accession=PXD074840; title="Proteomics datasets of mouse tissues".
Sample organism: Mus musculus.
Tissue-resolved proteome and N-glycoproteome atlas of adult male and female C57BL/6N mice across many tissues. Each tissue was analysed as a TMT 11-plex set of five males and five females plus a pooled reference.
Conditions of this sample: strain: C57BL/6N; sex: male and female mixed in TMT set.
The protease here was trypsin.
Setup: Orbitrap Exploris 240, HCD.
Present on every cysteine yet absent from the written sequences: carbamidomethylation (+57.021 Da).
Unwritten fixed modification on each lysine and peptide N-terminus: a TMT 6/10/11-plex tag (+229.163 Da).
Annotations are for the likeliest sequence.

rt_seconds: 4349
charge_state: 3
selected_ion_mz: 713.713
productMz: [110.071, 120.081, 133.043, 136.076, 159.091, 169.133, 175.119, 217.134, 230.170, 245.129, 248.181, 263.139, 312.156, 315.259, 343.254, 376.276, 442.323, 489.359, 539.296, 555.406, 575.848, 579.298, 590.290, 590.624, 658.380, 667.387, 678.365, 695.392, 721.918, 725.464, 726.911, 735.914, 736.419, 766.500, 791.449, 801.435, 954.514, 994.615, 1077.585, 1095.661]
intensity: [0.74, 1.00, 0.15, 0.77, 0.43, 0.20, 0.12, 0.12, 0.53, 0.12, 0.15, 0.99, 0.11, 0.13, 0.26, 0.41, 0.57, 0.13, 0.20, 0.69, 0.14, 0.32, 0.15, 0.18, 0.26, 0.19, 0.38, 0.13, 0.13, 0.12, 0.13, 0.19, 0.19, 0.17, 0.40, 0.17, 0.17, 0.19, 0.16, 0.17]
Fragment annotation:
263.139: y2
343.254: b1
442.323: b2
555.406: b3
766.500: b6
994.615: b8
1095.661: b9
667.387: b11++
735.914: b12++
801.435: b13++
245.129: y2-H2O
658.380: b11-H2O++
726.911: b12-H2O++
315.259: a1
110.071: Imm-H
120.081: Imm-F
230.170: cleaved tag
736.419: b12++ isotope
Potential peptides:
* LVLPGGIDTHTHMQFPF (99%)
Modifications: only the fixed ones; Chemical formula: C97[13C]4H152N23[15N]O25S; Calculated mass: 2138.1186 Da; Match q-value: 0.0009; Protein: Dihydropyrimidinase (Dpys, Q9EQF5); Neutral mass: 2138.117 Da; Termini: one end was not made by the enzyme; Order not shown by the fragments: P4-G6, I7-D8, H10-T11, Q14-F15, P16-F17